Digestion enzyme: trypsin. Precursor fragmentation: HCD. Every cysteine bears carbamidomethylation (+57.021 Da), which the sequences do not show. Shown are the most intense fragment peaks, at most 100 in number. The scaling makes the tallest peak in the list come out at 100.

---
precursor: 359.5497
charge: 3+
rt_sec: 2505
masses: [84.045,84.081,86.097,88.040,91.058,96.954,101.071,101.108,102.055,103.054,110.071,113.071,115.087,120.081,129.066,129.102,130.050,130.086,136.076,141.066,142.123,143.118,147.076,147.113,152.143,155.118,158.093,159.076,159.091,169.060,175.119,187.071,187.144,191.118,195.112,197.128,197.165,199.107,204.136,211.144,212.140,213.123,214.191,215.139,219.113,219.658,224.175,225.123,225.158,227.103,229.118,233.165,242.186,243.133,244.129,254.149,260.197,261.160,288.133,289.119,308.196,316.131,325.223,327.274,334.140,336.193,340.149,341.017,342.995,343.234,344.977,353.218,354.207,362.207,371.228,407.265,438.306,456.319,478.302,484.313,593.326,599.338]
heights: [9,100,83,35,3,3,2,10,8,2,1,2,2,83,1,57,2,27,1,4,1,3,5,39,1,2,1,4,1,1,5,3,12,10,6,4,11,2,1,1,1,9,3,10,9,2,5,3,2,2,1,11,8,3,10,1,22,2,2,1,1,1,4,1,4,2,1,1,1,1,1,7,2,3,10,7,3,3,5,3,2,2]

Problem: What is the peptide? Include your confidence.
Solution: KIELDAFLK 99%

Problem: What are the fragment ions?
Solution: 84.045: E-H2O immonium, 84.081: K-NH3 immonium, 86.097: L/I immonium, 88.040: D immonium, 101.108: a1, 102.055: E immonium, 120.081: F immonium, 129.102: y1-H2O, 130.086: y1-NH3, 147.113: y1, 159.076: internal DA-CO, 187.071: internal DA, 191.118: internal AF-CO, 204.136: y3++, 214.191: a2, 215.139: internal IE-CO, 219.113: internal AF, 224.175: b2-H2O, 225.123: internal IE-H2O, 225.158: b2-NH3, 229.118: internal LD, 233.165: internal FL-CO, 242.186: b2, 243.133: internal IE, 260.197: y2, 261.160: internal FL, 334.140: internal DAF, 343.234: a3, 353.218: b3-H2O, 371.228: b3, 407.265: y3, 456.319: a4, 478.302: y4, 484.313: b4, 593.326: y5, 599.338: b5